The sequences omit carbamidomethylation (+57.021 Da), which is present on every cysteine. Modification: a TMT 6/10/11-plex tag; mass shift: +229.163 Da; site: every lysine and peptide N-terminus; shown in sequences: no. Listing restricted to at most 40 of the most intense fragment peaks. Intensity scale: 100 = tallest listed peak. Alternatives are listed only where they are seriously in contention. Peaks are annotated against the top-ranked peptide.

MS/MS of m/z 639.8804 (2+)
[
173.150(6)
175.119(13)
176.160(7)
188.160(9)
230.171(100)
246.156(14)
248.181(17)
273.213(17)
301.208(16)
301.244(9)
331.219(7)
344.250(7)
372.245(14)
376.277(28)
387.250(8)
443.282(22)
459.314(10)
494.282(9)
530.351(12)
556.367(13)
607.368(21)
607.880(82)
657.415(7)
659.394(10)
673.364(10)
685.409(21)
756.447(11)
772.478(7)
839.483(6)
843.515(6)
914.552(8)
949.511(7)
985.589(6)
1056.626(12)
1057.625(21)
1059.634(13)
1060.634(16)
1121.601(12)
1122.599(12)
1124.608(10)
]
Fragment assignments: y1 at 376.277, b1 at 301.208, b2 at 372.245, b3 at 443.282, b4 at 556.367, b5 at 685.409, b6 at 756.447, y2-CH4SO at 459.314, y3-CH4SO at 530.351, y4-CH4SO at 659.394, y5-CH4SO at 772.478, y6-CH4SO at 843.515, y7-CH4SO at 914.552, b7-CH4SO at 839.483, a1 at 273.213, a2 at 344.250, a5 at 657.415, prec-CH4SO 2+ at 607.880, intact tag at 230.171
Sequence: AAALEAM(ox)K, 99%
Modifications: oxidation on M7
Bonds covered: 7 of 7
Organism: Mus musculus
Precursor neutral mass: 1277.746 Da
Residues the ladder does not order: none

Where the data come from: Material from Mus musculus was analysed. Sample details: material: spinal cord, Triton X-100 insoluble fraction; extract: 0.5% Triton X-100 insoluble fraction. The digest was prepared with trypsin. Analysis was carried out on Orbitrap Fusion Lumos.